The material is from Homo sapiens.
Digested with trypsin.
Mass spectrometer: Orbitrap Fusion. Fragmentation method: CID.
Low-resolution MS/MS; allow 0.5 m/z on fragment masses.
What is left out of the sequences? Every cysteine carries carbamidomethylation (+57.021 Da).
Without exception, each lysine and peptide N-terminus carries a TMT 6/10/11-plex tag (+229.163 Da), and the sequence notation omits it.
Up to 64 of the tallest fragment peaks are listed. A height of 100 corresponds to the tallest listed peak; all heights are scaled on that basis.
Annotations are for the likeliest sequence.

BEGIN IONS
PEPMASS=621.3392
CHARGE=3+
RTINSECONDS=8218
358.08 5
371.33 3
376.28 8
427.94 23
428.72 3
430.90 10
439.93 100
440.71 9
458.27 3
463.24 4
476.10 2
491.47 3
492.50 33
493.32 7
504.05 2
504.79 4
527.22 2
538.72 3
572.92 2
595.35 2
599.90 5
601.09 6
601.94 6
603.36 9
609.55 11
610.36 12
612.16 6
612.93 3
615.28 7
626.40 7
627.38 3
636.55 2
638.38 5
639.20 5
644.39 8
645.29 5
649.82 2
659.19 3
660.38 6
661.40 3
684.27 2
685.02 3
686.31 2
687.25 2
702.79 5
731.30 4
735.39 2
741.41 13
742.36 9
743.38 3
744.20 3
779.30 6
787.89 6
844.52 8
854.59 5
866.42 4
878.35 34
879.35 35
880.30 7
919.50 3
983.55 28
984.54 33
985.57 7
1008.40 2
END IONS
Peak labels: b6++ at 427.94, y7++ at 439.93, b7++ at 492.50, y8++ at 504.79, b4-H2O at 626.40, b4 at 644.39, b5 at 741.41, b6 at 854.59, y7 at 879.35, y7 M+1 at 880.30, b7 at 983.55, y8 at 1008.40
Interpretation: NTQAPLELMAEFLR
Assignment confidence: 0.90
Elemental formula: C80[13C]4H137N20[15N]O24S
Calculated mass: 1860.9971 Da
Explained intensity: 47%
Protein: Glutamate-rich protein 2 (ERICH2, A1L162)
Position in protein: 62-75
Measured neutral mass: 1860.996 Da